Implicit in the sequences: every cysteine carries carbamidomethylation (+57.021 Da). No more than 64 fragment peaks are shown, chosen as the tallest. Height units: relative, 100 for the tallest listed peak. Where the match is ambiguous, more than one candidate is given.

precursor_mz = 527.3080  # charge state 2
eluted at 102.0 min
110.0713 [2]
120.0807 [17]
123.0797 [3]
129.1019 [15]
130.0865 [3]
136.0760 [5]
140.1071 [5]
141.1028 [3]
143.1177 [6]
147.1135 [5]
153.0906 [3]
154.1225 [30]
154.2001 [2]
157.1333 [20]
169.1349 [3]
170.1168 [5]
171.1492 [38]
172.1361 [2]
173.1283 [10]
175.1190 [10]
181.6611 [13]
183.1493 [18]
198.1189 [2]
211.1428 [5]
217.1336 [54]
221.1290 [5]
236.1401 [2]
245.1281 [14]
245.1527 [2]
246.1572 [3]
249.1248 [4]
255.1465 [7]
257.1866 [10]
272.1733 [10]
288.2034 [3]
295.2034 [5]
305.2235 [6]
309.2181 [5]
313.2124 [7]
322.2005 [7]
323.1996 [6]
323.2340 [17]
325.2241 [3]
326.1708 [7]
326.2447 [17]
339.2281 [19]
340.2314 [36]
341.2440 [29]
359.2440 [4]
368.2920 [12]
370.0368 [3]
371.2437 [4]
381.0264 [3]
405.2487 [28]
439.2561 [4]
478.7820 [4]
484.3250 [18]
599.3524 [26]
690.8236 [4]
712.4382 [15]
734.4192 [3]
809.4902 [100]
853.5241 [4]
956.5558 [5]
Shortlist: {"PFPLDLVPR": 0.99}
Formula: C51H80N12O12; Calculated mass: 1052.6019 Da; Intensity explained: 47%; Cleavages seen: 8 of 8; Source protein: Uncharacterized protein Rv2411c (Rv2411c, P9WLA9); Position in protein: 93-101; Protein's organism: Mycobacterium tuberculosis
Explained peaks:
110.0713 [2] n/a
120.0807 [17] imm F
123.0797 [3] n/a
129.1019 [15] n/a
130.0865 [3] n/a
136.0760 [5] n/a
140.1071 [5] n/a
141.1028 [3] n/a
143.1177 [6] n/a
147.1135 [5] n/a
153.0906 [3] n/a
154.1225 [30] n/a
154.2001 [2] n/a
157.1333 [20] n/a
169.1349 [3] n/a
170.1168 [5] n/a
171.1492 [38] n/a
172.1361 [2] n/a
173.1283 [10] n/a
175.1190 [10] y1
181.6611 [13] n/a
183.1493 [18] internal PL-CO
198.1189 [2] n/a
211.1428 [5] internal PL
217.1336 [54] a2
221.1290 [5] n/a
236.1401 [2] n/a
245.1281 [14] b2
245.1527 [2] n/a
246.1572 [3] n/a
249.1248 [4] n/a
255.1465 [7] y2-NH3
257.1866 [10] n/a
272.1733 [10] y2
288.2034 [3] n/a
295.2034 [5] n/a
305.2235 [6] n/a
309.2181 [5] n/a
313.2124 [7] n/a
322.2005 [7] n/a
323.1996 [6] n/a
323.2340 [17] n/a
325.2241 [3] n/a
326.1708 [7] internal PLD
326.2447 [17] n/a
339.2281 [19] n/a
340.2314 [36] n/a
341.2440 [29] n/a
359.2440 [4] n/a
368.2920 [12] n/a
370.0368 [3] n/a
371.2437 [4] y3
381.0264 [3] n/a
405.2487 [28] y7++
439.2561 [4] internal PLDL
478.7820 [4] y8++
484.3250 [18] y4
599.3524 [26] y5
690.8236 [4] n/a
712.4382 [15] y6
734.4192 [3] n/a
809.4902 [100] y7
853.5241 [4] n/a
956.5558 [5] y8

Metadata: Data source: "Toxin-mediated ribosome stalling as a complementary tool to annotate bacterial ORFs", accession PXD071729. Derived from Mycobacterium tuberculosis H37Rv. Proteolysis was carried out with trypsin. Run on Orbitrap Eclipse.